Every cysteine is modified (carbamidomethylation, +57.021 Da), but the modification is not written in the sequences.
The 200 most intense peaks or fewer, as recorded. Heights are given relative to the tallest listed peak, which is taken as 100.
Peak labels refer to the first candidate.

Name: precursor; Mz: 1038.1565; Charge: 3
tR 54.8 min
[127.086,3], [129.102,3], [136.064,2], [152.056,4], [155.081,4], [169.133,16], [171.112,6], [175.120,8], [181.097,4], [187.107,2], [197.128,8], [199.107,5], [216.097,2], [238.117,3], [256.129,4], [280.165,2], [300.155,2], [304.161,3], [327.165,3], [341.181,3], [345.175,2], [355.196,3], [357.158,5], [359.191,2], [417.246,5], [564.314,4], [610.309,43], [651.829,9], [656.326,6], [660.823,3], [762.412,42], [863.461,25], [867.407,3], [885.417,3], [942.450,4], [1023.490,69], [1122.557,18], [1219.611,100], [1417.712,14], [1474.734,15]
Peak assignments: 175.12 = y1+ +R, 304.16 = y2+ +E, 417.25 = y3+ +L, 564.31 = y4+ +F, 762.41 = y6+ +PT, 863.46 = y7+ +T, 1023.49 = y8+ +C, 1122.56 = y9+ +V, 1219.61 = y10+ +P, 610.31 = y10++, 1417.71 = y12+ +PT, 1474.73 = y13+ +G, 187.11 = b2+ +VS, 345.18 = b4+ +GT, 651.83 = y11-H2O++, 327.17 = b4-H2O+, 656.33 = b7-H3PO4+, 127.09 = GP-CO internal, 155.08 = GP internal, 169.13 = PV-CO internal, 171.11 = PT-CO internal, 181.10 = PT-H2O internal, 197.13 = PV internal, 199.11 = PT internal, 216.10 = SQ internal, 238.12 = GPT-H2O internal, 256.13 = GPT internal, 300.16 = TPT internal, 341.18 = EKT-H2O internal, 355.20 = PEK internal, 357.16 = PVC internal, 359.19 = EKT internal
Assignment: VSGTLDT(+79.97)PEKTVDSQGPTPVCTPTFLER
Conf.: 70%
Other candidates: VSGTLDTPEKTVDS(+79.97)QGPTPVCTPTFLER [15%]; VSGTLDTPEKT(+79.97)VDSQGPTPVCTPTFLER [10%]
Protein: MKI67 FHA domain-interacting nucleolar phosphoprotein (NIFK, Q9BYG3)
Position in protein: 217-244
Organism: Homo sapiens
Measured neutral mass: 3111.448 Da

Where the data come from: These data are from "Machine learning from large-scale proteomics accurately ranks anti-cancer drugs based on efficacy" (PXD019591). The origin of the sample is Homo sapiens. The sample: material: cancer cell line. The protease used was trypsin. Source instrument: Q Exactive Plus.